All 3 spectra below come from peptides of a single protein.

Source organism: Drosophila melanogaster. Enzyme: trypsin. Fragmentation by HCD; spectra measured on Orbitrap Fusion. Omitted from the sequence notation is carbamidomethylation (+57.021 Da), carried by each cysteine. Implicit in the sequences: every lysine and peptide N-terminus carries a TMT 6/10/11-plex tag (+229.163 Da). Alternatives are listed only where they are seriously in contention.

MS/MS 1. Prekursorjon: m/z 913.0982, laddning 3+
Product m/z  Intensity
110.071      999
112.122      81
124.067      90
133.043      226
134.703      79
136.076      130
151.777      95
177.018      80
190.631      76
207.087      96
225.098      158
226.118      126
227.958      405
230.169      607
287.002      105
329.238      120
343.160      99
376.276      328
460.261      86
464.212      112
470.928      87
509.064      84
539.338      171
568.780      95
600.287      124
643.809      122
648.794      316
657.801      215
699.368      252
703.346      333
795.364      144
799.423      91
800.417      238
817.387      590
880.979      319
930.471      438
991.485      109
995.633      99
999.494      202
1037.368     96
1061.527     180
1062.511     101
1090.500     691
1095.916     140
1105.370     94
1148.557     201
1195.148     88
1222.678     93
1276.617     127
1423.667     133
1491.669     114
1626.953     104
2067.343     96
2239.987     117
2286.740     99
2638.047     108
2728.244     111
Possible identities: {"ASAEDNLCHSFQSFNTCYK": 0.99}
Labelled peaks: 110.071 (imm. H) | 133.043 (imm. C(cam)) | 136.076 (imm. Y) | 207.087 (internal HS-H2O) | 225.098 (internal HS) | 230.169 (whole tag) | 343.160 (internal DNL) | 376.276 (y1) | 539.338 (y2) | 648.794 (b10-H2O++) | 657.801 (b10++) | 699.368 (y3) | 703.346 (b5) | 795.364 (b12++) | 800.417 (y4) | 817.387 (b6) | 930.471 (b7) | 1061.527 (y6) | 1062.511 (a8) | 1090.500 (b8) | 1148.557 (y7) | 1276.617 (y8)

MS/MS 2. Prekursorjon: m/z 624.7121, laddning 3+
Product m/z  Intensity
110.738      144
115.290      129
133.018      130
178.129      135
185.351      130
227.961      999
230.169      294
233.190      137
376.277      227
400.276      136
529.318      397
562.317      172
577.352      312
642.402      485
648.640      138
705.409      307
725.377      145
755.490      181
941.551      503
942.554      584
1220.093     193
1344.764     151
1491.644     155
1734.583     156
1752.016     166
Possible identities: {"AVEILADIIQNSK": 0.99}
Labelled peaks: 230.169 (whole tag) | 376.277 (y1) | 400.276 (b2) | 529.318 (b3) | 577.352 (y3) | 642.402 (b4) | 705.409 (y4) | 755.490 (b5) | 941.551 (b7) | 942.554 (b7 iso1)

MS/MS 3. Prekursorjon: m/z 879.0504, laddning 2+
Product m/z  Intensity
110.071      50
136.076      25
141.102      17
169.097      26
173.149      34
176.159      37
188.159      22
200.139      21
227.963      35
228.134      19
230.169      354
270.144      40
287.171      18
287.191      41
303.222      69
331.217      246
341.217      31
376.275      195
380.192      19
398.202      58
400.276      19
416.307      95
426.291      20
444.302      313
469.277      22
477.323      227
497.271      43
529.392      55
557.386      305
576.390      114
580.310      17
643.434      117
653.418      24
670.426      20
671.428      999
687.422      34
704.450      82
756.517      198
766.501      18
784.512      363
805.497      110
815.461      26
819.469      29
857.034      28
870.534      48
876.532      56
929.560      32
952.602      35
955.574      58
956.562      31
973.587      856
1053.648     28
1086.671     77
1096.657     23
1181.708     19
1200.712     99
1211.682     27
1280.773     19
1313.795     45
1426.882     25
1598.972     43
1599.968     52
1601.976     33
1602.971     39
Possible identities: {"TLLNIPATQVTK": 0.99}
Labelled peaks: 141.102 (internal PA-CO) | 169.097 (internal PA) | 200.139 (internal LN-CO) | 228.134 (internal LN) | 230.169 (whole tag) | 270.144 (internal PAT) | 303.222 (a1) | 331.217 (b1) | 341.217 (internal LLN) | 376.275 (y1) | 398.202 (internal PATQ) | 416.307 (a2) | 426.291 (b2-H2O) | 444.302 (b2) | 477.323 (y2) | 497.271 (internal PATQV) | 529.392 (a3) | 557.386 (b3) | 576.390 (y3) | 643.434 (a4) | 653.418 (b4-H2O) | 671.428 (b4) | 687.422 (y4-NH3) | 704.450 (y4) | 756.517 (a5) | 766.501 (b5-H2O) | 784.512 (b5) | 805.497 (y5) | 870.534 (precursor-NH3++) | 876.532 (y6) | 952.602 (b7) | 955.574 (y7-H2O) | 956.562 (y7-NH3) | 973.587 (y7) | 1053.648 (b8) | 1086.671 (y8) | 1181.708 (b9) | 1200.712 (y9) | 1280.773 (b10) | 1313.795 (y10) | 1426.882 (y11)

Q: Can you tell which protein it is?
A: Mitochondrial-processing peptidase subunit beta (UQCR-C1, Q9VFF0).

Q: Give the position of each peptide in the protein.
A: TLLNIPATQVTK (34-45), AVEILADIIQNSK (136-148), ASAEDNLCHSFQSFNTCYK (321-339).

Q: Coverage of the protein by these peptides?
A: 44 out of 470 residues (9%).